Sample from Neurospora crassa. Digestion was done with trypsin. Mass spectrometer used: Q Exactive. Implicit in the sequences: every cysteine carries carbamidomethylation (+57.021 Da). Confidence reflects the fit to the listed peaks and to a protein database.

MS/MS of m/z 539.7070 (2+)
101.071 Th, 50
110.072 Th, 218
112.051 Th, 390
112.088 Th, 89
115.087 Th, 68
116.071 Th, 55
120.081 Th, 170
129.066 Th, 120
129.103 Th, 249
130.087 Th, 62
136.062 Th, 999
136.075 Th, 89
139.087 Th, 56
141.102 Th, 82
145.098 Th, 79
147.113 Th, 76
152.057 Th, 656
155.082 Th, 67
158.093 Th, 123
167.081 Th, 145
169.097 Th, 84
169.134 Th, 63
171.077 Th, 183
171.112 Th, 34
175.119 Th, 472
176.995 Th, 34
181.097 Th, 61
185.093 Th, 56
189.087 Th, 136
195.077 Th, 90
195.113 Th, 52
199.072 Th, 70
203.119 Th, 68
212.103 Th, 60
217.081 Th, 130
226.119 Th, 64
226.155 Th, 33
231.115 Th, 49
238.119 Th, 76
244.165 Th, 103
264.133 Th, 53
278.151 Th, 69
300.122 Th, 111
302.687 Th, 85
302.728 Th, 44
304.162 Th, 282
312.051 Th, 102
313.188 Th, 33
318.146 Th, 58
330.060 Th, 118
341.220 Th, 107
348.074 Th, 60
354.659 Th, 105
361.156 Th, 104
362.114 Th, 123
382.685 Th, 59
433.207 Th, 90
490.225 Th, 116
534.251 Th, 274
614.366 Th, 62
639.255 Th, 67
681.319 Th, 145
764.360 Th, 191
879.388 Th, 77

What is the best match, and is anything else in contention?
1. TDT(+79.97)FTEER (99%)

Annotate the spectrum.
y1 at 175.12, y2 at 304.16, y4 at 534.25, y6-H3PO4 at 764.36, imm. F at 120.08, y5 at 681.32, a2 at 189.09, b2 at 217.08, y1-NH3 at 158.09, b3-H3PO4 at 300.12, y3 at 433.21, imm. R-NH3 at 112.09, y7-H3PO4 at 879.39, b2-H2O at 199.07, y6-H3PO4^2+ at 382.69

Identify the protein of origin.
HCP-like protein (NCU03054, Q7SCK7), residues 198 to 205.

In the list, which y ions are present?
y1, y2, y3, y4 and y5.